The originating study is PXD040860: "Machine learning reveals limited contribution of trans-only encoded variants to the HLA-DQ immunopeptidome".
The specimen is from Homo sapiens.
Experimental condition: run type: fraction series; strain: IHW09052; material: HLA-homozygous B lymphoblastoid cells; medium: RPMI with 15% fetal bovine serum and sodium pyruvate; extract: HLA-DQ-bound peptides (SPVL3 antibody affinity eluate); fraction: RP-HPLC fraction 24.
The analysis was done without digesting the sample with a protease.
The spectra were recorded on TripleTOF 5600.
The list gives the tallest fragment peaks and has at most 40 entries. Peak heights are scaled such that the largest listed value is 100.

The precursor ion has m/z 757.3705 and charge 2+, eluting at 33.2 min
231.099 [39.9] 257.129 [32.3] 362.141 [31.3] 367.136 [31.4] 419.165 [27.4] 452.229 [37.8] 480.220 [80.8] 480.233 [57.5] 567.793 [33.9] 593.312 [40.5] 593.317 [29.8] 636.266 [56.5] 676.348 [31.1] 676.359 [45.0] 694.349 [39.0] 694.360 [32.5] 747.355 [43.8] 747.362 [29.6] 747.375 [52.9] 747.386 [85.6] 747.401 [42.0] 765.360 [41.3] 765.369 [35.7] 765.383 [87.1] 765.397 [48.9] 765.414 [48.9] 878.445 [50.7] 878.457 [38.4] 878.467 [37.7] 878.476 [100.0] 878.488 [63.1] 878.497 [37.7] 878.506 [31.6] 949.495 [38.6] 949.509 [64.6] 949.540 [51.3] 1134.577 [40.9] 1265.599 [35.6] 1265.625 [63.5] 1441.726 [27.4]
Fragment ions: y(6) (636.266), b(4) (367.136), b(5) +I (480.220), b(6) +I (593.312), b(7) +T (694.349), b(8) +A (765.383), b(9) +I (878.476), b(10) +A (949.509), b(12) +QG (1134.577), b(12) 2+ (567.793), b(13) +M (1265.625), y(2)-H2O (231.099), y(3)-H2O (362.141), y(4)-H2O (419.165), b(7)-H2O (676.348), b(8)-H2O (747.375)
ID: DHGGIITAIAQGMET, near certain, 99%
PTMs: none
Calculated mass: 1512.7242 Da
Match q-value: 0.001
Residues whose order the peaks leave open: D1-G4, Q11-G12, E14-T15